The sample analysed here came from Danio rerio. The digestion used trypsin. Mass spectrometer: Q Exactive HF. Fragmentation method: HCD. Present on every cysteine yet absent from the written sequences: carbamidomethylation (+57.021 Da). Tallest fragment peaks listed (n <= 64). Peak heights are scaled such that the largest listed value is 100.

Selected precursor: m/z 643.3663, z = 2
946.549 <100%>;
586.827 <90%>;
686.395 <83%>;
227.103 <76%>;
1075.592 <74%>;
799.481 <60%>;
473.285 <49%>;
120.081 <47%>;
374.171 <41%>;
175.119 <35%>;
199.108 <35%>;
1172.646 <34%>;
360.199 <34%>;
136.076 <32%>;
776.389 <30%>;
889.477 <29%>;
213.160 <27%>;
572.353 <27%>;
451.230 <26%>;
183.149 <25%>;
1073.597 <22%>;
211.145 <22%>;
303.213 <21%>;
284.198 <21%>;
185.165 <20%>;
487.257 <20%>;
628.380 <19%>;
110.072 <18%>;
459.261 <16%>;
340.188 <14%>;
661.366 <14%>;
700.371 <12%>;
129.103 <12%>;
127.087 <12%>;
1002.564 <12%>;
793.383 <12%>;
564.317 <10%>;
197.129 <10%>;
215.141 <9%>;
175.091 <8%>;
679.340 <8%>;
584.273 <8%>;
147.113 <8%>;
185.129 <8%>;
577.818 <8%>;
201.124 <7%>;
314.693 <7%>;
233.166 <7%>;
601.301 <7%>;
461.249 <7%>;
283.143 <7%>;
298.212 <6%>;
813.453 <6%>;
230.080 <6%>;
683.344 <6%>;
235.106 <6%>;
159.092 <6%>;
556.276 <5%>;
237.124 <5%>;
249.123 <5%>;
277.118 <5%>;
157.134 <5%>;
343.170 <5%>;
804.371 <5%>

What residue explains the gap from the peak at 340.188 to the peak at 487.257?
The residue mass of phenylalanine (F) is 147.068, which matches the gap of 147.069.

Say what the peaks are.
175.119 y1, 360.199 y3, 473.285 y4, 572.353 y5, 686.395 y6, 799.481 y7, 946.549 y8, 1075.592 y9, 1172.646 y10, 586.827 y10++, 211.145 b2, 340.188 b3, 487.257 b4, 813.453 b7, 343.170 y3-NH3, 577.818 y10-H2O++, 183.149 a2, 459.261 a4, 199.108 PE-CO internal, 227.103 PE internal, 249.123 EF-CO internal, 277.118 EF internal, 374.171 PEF internal, 601.301 PEFLN internal, 700.371 PEFLNV internal, 120.081 Imm-F

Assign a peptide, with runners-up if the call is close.
IPEFLNVIGQR - confident, 99%
Probable second peptide in the scan: VLALLDSLASQR, 2+, precursor 643.38. Ions: 213.160 b2, 284.198 b3, 461.249 y4, 661.366 y6, 776.389 y7, 889.477 y8, 1002.564 y9, 1073.597 y10